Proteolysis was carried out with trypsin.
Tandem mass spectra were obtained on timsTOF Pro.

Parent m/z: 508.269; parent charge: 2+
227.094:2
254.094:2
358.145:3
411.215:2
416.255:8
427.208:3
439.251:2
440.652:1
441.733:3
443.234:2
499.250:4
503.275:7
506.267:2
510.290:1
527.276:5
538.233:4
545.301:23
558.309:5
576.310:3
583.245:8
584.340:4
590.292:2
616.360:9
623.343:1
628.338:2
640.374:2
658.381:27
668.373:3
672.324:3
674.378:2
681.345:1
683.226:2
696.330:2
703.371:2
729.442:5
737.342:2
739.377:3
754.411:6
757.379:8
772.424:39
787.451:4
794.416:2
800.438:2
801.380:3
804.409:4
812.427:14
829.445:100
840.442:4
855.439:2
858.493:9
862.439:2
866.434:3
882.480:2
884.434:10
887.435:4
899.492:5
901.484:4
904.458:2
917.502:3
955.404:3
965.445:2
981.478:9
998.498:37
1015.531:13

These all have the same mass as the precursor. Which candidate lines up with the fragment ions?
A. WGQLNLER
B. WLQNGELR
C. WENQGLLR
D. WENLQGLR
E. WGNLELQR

Answer: E

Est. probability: 0.99
Fragment ions: b3 = 358.145; y3 = 416.255; parent-H2O²⁺ = 499.250; y4 = 545.301; b5-NH3 = 583.245; y5-H2O = 640.374; y5 = 658.381; b6-NH3 = 696.330; y6-H2O = 754.411; y6 = 772.424; y7-NH3 = 812.427; y7 = 829.445